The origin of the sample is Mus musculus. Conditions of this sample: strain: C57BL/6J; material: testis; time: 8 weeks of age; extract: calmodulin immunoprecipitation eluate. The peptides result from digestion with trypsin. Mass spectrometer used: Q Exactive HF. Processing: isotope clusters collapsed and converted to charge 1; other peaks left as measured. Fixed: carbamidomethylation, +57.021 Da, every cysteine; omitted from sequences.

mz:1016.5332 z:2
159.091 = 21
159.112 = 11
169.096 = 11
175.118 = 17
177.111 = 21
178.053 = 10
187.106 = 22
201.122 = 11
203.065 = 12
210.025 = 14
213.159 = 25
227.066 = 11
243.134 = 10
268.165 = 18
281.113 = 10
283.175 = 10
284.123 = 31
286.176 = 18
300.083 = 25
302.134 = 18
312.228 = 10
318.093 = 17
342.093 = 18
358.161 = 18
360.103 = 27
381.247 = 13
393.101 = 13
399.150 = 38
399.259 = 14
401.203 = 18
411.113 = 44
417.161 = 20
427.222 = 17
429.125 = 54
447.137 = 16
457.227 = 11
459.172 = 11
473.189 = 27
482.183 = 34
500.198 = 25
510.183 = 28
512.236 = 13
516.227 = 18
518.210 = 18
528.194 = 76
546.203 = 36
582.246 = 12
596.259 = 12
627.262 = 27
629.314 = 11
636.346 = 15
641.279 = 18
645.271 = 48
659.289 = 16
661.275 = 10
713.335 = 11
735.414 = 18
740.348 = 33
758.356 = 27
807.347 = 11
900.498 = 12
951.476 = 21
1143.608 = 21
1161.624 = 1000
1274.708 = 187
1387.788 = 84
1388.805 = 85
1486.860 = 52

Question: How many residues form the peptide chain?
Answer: 18 residues.

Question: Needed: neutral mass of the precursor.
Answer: It is 2031.052 Da, since (m/z − 1.00728) × 2 gives that value.

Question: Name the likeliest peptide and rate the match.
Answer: EDDSVVLIPLSEVFQVSR, 0.99

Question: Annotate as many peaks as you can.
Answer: 159.112 [int(SV-CO)]; 169.096 [int(SV-H2O)]; 175.118 [y1]; 187.106 [int(SV)]; 201.122 [int(LS)]; 203.065 [int(DS)]; 213.159 [int(VL)]; 227.066 [b2-H2O]; 268.165 [int(SVV-H2O)]; 284.123 [int(DSV-H2O)]; 286.176 [int(SVV)]; 300.083 [int(DDS-H2O)]; 302.134 [int(DSV)]; 312.228 [int(VVL)]; 318.093 [int(DDS)]; 342.093 [b3-H2O]; 360.103 [b3]; 399.259 [int(SVVL)]; 401.203 [int(DSVV)]; 417.161 [int(DDSV)]; 429.125 [b4-H2O]; 447.137 [b4]; 518.210 [a5]; 528.194 [b5-H2O]; 546.203 [b5]; 627.262 [b6-H2O]; 636.346 [y5]; 645.271 [b6]; 735.414 [y6]; 740.348 [b7-H2O]; 758.356 [b7]; 1143.608 [y10-H2O]; 1161.624 [y10]; 1274.708 [y11]; 1387.788 [y12]; 1486.860 [y13]

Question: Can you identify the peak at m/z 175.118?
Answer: m/z 175.118 corresponds to y1, i.e. the last residue (R), charge 1+.

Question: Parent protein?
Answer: Ecto-ADP-ribosyltransferase 3 (Art3, Q8R2G4), residues 217 to 234.